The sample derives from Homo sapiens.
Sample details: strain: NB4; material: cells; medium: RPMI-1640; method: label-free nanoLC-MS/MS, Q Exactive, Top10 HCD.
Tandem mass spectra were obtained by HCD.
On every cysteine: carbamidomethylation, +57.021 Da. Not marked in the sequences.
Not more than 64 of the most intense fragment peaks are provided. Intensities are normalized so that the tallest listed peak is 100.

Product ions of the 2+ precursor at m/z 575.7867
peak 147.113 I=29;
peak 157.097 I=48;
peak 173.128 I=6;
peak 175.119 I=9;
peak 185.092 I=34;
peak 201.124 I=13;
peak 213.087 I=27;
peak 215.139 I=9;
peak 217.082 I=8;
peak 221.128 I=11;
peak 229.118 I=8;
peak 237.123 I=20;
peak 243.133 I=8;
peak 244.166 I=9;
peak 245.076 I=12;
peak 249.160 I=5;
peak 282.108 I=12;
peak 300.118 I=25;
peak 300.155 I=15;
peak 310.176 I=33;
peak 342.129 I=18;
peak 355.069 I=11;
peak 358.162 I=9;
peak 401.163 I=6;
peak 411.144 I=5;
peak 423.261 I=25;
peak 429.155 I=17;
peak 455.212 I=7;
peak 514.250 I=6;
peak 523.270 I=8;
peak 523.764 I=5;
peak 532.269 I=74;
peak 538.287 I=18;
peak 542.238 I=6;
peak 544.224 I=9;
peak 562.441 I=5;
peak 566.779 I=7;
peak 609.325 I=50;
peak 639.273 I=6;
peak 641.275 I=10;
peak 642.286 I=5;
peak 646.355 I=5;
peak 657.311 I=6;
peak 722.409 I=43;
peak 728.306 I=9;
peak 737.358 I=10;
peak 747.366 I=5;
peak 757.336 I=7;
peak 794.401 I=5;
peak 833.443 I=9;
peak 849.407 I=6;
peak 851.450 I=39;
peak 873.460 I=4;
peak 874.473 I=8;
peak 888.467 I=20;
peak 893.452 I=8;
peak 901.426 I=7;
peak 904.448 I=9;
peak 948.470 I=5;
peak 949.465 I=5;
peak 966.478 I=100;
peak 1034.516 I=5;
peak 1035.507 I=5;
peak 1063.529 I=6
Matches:
  SPDQ[Deamidated]LADLYK: 99%
Precursor error: +3.0 ppm
Backbone bonds with an ion: 9 of 9
Taxon: Homo sapiens
Precursor neutral mass: 1149.559 Da
Order not shown by the fragments: none
Fragment assignments: y1 147.11, a2 157.10, b2 185.09, internal DL-CO 201.12, internal PD 213.09, internal Q[Deamidated]L-CO 215.14, internal DQ[Deamidated]-CO 217.08, internal DL 229.12, internal Q[Deamidated]L 243.13, internal DQ[Deamidated] 245.08, b3-H2O 282.11, b3 300.12, internal LAD 300.16, y2 310.18, internal PDQ[Deamidated] 342.13, internal DQ[Deamidated]L 358.16, y3 423.26, internal PDQ[Deamidated]L 455.21, y9++ 532.27, y4 538.29, p-H2O++ 566.78, y5 609.33, internal PDQ[Deamidated]LAD 641.28, y6 722.41, b7 728.31, y7-H2O 833.44, y7 851.45, y8-H2O 948.47, y8-H2O isotope 949.47, y8 966.48, y9 1063.53